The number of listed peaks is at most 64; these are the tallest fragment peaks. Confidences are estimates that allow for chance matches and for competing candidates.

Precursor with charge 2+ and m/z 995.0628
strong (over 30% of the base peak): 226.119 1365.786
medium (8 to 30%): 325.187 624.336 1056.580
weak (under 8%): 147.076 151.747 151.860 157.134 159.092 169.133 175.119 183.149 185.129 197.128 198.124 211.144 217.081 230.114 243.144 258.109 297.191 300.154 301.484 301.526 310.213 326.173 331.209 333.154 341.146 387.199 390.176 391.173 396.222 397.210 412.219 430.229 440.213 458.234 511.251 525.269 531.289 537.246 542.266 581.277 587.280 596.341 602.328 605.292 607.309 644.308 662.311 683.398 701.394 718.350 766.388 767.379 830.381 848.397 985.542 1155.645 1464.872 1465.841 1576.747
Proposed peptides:
1. ALDPQVPIVAGNIVAAEGVR, firm, 99%
Modifications: none | Calculated monoisotopic mass: 1988.1055 Da | Mass error: +2.8 ppm | Matched intensity: 70% | Backbone bonds with an ion: 13 of 19 | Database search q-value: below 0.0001 | Measured neutral mass: 1988.111 Da | Residues the ladder does not order: A1-L2, P7-I8, G11-I13, A16-E17, G18-V19
Ions assigned: 175.119 (y1) | 331.209 (y3) | 531.289 (y5) | 602.328 (y6) | 701.394 (y7) | 985.542 (y10) | 1056.580 (y11) | 1155.645 (y12) | 1365.786 (y14) | 683.398 (y14^2) | 185.129 (b2) | 300.154 (b3) | 397.210 (b4) | 525.269 (b5) | 624.336 (b6) | 607.309 (b6-17) | 157.134 (a2) | 596.341 (a6) | 169.133 (VP-28 internal) | 183.149 (PI-28 internal) | 197.128 (VP internal) | 198.124 (PQ-28 internal) | 211.144 (PI internal) | 226.119 (PQ internal) | 258.109 (AEG internal) | 310.213 (VPI internal) | 325.187 (PQV internal) | 326.173 (LDP internal) | 341.146 (DPQ internal) | 440.213 (DPQV internal)

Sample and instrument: Organism(s): Streptomyces peucetius subsp. caesius. The industrial Streptomyces peucetius strain G001 was engineered with aclarubicin and rhodomycin pathway genes and a dnrS deletion to produce N,N-dimethylated anthracyclines. Label-free quantitative proteomics of the engineered strain MAG304, grown in E1 medium and harvested after 2, 3 or 4 days, was used to check whether the P450 DoxA is abundant enough. Digest: trypsin. Measured on Q Exactive HF (HCD).